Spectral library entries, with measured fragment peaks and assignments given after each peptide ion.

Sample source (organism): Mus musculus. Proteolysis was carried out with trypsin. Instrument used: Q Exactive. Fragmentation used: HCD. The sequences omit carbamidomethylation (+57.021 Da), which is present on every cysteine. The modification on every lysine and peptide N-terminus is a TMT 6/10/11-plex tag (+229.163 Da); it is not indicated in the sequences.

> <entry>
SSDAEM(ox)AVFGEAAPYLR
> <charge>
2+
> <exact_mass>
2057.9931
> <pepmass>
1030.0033
m/z (Th)	height	label
110.072	3
110.946	3
112.087	3	immonium R-NH3
115.087	3
116.071	3
120.081	8	immonium F
136.076	7	immonium Y
156.113	4
158.092	6	y1-NH3
173.150	5
175.119	34	y1
175.156	3
176.160	5
186.153	5
187.071	2	int(DA)
188.160	7
201.087	2	int(AE)
205.097	3	int(FG)
228.171	3
229.130	5
230.170	54	cleaved tag
233.128	17	int(PY-CO)
247.197	2
249.160	2
258.109	3	int(GEA)
261.123	19	int(PY)
271.176	8	y2-NH3
273.213	4
288.203	4	y2
289.207	14	a1
317.202	18	b1
332.161	2	int(APY)
334.139	3	int(FGE)
374.206	6	int(PYL)
376.239	8	a2
376.275	3
386.224	3	b2-H2O
401.692	2
404.234	10	b2
421.261	4
422.244	4
433.692	4
434.239	3	y3-NH3
437.211	6
447.277	8
469.209	3
486.745	4
488.287	3
491.266	4	a3
501.251	6	b3-H2O
519.261	100	b3
521.229	3
531.292	18	y4-NH3
546.304	3
548.319	19	y4
560.281	2
562.303	2	a4
590.298	19	b4
602.328	3	y5-NH3
619.356	7	y5
633.341	3
690.393	24	y6
691.345	13	a5
719.341	30	b5
801.429	2	y7-H2O
802.375	15	b6-CH4SO
845.417	4
866.374	3	b6
873.415	23	b7-CH4SO
876.458	10	y8
918.470	3
937.412	4	b7
944.488	4
954.988	5
955.486	8
972.484	15	b8-CH4SO
988.998	3
989.501	6
998.005	44	prec-CH4SO^2
998.506	70	prec-CH4SO^2 iso1
1021.500	3	prec-NH3^2
1023.525	14	y9
1036.483	2	b8
1119.550	4	b9-CH4SO
1122.595	6	y10
1193.631	7	y11
1194.635	7	y11 iso1
1276.668	10	y12-CH4SO
1277.671	10	y12-CH4SO iso1
1305.616	4	b11-CH4SO
1376.652	3	b12-CH4SO
1377.657	3	b12-CH4SO iso1
1405.709	3	y13-CH4SO
1406.713	4	y13-CH4SO iso1
1447.690	4	b13-CH4SO
1476.748	14	y14-CH4SO
1477.751	16	y14-CH4SO iso1
1679.810	3
1837.875	4
1838.878	6
Probability: 99%